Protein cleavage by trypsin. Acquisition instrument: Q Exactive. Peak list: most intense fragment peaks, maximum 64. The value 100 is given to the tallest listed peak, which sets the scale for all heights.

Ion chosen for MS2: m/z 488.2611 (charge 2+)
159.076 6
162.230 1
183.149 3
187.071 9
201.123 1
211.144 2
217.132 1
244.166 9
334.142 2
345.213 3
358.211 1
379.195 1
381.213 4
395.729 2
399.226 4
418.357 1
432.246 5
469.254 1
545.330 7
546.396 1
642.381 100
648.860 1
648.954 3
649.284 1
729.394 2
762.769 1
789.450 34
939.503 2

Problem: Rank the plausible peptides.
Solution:
- GEFPLSTPK (secure)

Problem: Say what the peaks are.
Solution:
mz,ion
244.166,y2
345.213,y3
432.246,y4
545.330,y5
642.381,y6
789.450,y7
187.071,b2
334.142,b3
159.076,a2
183.149,internal PL-CO
201.123,internal LS
211.144,internal PL
358.211,internal FPL
399.226,internal PLST

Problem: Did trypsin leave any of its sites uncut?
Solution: Zero missed sites.